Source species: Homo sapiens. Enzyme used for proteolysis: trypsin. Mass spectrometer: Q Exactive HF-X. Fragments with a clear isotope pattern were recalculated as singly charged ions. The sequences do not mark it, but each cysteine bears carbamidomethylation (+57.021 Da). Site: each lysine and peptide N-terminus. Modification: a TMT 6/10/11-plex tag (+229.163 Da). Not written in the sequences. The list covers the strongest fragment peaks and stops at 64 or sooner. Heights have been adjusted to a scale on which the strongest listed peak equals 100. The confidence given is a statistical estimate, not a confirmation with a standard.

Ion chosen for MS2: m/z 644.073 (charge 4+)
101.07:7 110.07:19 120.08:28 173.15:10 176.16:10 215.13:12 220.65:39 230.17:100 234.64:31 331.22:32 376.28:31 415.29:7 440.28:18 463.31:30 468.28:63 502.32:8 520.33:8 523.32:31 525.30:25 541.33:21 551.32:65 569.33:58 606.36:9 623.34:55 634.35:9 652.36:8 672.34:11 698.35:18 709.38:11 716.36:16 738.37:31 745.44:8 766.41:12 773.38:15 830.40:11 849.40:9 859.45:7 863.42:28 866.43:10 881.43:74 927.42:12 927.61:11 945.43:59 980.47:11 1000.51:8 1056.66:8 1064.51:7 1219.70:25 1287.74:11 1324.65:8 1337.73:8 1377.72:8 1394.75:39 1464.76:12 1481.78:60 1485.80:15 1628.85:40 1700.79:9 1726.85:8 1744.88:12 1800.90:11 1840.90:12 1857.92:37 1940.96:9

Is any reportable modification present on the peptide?
Yes, namely oxidation on M4.

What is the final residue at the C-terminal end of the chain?
K (lysine).

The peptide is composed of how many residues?
It contains 17 residues.

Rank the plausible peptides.
1) THTM[Oxidation]GGDFSGKNQDCSK | 99%

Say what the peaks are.
immonium Q 101.07
immonium H 110.07
immonium F 120.08
intact tag 230.17
b2++ 234.64
b1+ 331.22
y1+ 376.28
GK internal 415.29
a2+ 440.28
y2+ 463.31
b2+ 468.28
SGK internal 502.32
a3+ 541.33
b3-H2O+ 551.32
b3+ 569.33
y3+ 623.34
b4-CH4SO+ 652.36
b4-H2O+ 698.35
b5-CH4SO+ 709.38
b4+ 716.36
y4+ 738.37
b6-CH4SO+ 766.41
b5+ 773.38
b6+ 830.40
y5-NH3+ 849.40
y5+ 866.43
b7-CH4SO+ 881.43
b7-H2O+ 927.42
b7+ 945.43
y6+ 980.47
y7+ 1337.73
y8-NH3+ 1377.72
y8+ 1394.75
y9-NH3+ 1464.76
y9+ 1481.78
y10+ 1628.85
y11-NH3+ 1726.85
y12+ 1800.90
y13-NH3+ 1840.90
y13+ 1857.92
y14-CH4SO+ 1940.96

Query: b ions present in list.
b1, b2, b3, b4, b5, b6 and b7.